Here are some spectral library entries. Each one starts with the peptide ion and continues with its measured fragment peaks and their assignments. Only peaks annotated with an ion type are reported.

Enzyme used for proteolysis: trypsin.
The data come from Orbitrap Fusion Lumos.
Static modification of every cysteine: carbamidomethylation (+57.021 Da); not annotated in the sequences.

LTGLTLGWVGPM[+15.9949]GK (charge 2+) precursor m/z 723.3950
129.102 / 34 y1-H2O+
147.112 / 28 y1+
187.144 / 48 a2+
197.128 / 39 b2-H2O+
204.134 / 20 y2+
215.138 / 67 b2+
244.165 / 17 a3+
254.150 / 72 b3-H2O+
272.162 / 38 b3+
384.225 / 22 y4-CH4SO+
441.245 / 73 y5-CH4SO+
448.221 / 39 y4+
468.279 / 19 b5-H2O+
505.245 / 96 y5+
540.311 / 40 y6-CH4SO+
604.313 / 36 y6+
616.339 / 26 y12++
783.413 / 61 y8-CH4SO+
790.385 / 23 y7+
847.408 / 100 y8+
896.498 / 30 y9-CH4SO+
960.495 / 20 y9+
997.538 / 36 y10-CH4SO+
1061.541 / 37 y10+
Reliability: 99%

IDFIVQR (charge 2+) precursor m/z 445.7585
101.071 / 1 imm Q
112.087 / 1 imm R-NH3
120.081 / 33 imm F
158.092 / 3 y1-NH3+
175.119 / 22 y1+
200.140 / 1 internal-VQ-CO
201.124 / 21 a2+
228.135 / 6 internal-VQ
229.119 / 22 b2+
233.165 / 12 internal-FI-CO
235.108 / 4 internal-DF-CO
261.160 / 7 internal-FI
263.103 / 7 internal-DF
286.152 / 15 y2-NH3+
303.177 / 9 y2+
376.188 / 10 b3+
385.220 / 9 y3-NH3+
402.247 / 46 y3+
475.255 / 1 internal-DFIV
498.305 / 2 y4-NH3+
515.331 / 35 y4+
645.375 / 3 y5-NH3+
662.399 / 100 y5+
759.415 / 3 y6-H2O+
760.405 / 3 y6-NH3+
777.425 / 87 y6+
Reliability: 99%